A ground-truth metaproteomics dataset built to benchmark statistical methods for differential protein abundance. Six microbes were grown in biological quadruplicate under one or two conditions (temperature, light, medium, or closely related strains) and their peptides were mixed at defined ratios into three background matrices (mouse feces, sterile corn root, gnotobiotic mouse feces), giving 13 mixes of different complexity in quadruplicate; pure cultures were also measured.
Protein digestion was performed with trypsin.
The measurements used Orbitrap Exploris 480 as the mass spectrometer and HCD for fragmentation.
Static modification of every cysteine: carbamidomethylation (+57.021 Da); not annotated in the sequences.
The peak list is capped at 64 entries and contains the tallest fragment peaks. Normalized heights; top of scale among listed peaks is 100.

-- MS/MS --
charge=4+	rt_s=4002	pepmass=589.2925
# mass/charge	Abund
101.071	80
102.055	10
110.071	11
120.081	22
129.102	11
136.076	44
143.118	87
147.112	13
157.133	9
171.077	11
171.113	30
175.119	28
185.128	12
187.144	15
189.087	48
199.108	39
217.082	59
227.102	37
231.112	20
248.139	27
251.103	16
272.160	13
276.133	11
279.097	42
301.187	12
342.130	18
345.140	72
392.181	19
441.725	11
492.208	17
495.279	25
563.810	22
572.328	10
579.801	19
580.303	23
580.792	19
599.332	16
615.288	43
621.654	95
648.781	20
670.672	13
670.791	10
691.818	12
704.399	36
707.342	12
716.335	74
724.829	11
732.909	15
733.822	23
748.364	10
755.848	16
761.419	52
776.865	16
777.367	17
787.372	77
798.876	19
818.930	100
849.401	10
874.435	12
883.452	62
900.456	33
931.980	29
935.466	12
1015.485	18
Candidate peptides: {"SEQFPEDGGPLAHPVRPTTYR": "99%"}
Modifications: none
Backbone bonds with an ion: 12 of 20
Observed mass: 2353.141 Da
Assignments: {"immonium Q": 101.071, "immonium E": 102.055, "immonium H": 110.071, "immonium F": 120.081, "immonium Y": 136.076, "internal LA-CO": 157.133, "internal PT-CO": 171.113, "y1": 175.119, "internal LA": 185.128, "a2": 189.087, "internal PT": 199.108, "b2": 217.082, "internal PE": 227.102, "internal QF-CO": 248.139, "internal QF": 276.133, "internal PED": 342.130, "b3": 345.140, "b4": 492.208, "y8²⁺": 495.279, "y9²⁺": 563.810, "y10²⁺": 599.332, "y17³⁺": 621.654, "y18³⁺": 670.672, "y12²⁺": 704.399, "y13²⁺": 732.909, "y14²⁺": 761.419, "y15²⁺": 818.930, "y16²⁺": 883.452, "y17²⁺": 931.980}
Likely interfering peptide: YDIATGGYYR (2+, m/z 589.78): b2 279.097, b3 392.181, y5 615.288, y6 716.335, y7 787.372, y8 900.456, y9 1015.485